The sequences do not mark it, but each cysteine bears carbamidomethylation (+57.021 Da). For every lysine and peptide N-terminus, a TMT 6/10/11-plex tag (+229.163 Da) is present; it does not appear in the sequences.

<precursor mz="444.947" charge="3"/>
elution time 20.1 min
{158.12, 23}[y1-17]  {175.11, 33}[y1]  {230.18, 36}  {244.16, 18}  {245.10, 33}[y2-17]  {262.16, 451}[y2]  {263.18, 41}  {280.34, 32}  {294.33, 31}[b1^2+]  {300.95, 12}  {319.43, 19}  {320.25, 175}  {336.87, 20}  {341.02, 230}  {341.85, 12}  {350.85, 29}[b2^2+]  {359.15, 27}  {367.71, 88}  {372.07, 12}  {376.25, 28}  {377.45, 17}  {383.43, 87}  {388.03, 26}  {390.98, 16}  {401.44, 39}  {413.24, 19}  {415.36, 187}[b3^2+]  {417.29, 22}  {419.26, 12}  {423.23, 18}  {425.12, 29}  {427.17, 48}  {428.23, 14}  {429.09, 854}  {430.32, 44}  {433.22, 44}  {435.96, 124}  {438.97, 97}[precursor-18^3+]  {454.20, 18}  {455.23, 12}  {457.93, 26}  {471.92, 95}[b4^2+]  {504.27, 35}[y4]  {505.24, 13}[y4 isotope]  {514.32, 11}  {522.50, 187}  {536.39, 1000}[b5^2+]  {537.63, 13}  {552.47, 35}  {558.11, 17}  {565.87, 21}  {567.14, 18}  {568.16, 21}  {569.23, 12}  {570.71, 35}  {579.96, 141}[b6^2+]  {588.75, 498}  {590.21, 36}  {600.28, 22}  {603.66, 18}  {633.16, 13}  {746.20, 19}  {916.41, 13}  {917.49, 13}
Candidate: KLELESR
Confidence in the match: very strong
Could also be: nothing close
Mods: only the fixed ones
Chemical formula: C53[13C]8H107N13[15N]2O17
Explained intensity: 40%
Bonds covered: 6 of 6
Precursor neutral mass: 1331.819 Da

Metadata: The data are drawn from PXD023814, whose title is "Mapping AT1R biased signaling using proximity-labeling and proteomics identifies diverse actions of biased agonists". Sample organism: Homo sapiens. Experimental condition: material: cells (streptavidin-enriched proximity-labeled proteins); genotype: doxycycline-inducible AT1R-APEX overexpression; extract: biotin-streptavidin enrichment; method: TMT multiplexed labeling, Orbitrap. enzyme=trypsin. Spectra were acquired by CID fragmentation. Fragments were measured at unit resolution, so match them within 0.5 m/z.